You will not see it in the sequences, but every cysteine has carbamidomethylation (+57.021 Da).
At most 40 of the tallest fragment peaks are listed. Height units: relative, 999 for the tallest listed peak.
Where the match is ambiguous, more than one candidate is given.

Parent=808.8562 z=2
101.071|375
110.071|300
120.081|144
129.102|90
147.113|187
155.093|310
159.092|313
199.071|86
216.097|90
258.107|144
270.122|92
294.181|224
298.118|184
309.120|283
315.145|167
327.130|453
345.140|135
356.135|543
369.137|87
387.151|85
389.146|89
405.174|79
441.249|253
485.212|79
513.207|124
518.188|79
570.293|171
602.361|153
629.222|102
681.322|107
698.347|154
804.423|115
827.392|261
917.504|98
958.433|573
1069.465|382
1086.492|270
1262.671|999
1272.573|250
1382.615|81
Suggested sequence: ESQWQMEQEFFK (firm)
Monoisotopic mass: 1615.6977 Da
Intensity explained: 63%
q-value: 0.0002
Precursor neutral mass: 1615.698 Da
Explained peaks: imm Q 101.07, imm F 120.08, y1-H2O 129.10, y1 147.11, imm W 159.09, b2-H2O 199.07, int. SQ 216.10, int. EQ 258.11, y2 294.18, int. QW 315.15, b3-H2O 327.13, b3 345.14, int. EQE-H2O 369.14, int. EQE 387.15, int. QME 389.15, int. QEF 405.17, y3 441.25, b4-H2O 513.21, int. MEQE 518.19, y4 570.29, y5-NH3 681.32, y5 698.35, y6 827.39, y7 958.43, y8-NH3 1069.47, y8 1086.49, y9 1272.57, y10-H2O 1382.62

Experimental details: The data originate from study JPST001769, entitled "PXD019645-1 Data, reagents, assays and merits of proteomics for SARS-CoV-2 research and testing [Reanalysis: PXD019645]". The proteins underwent trypsin digestion. The instrument in this experiment was Orbitrap Fusion Lumos.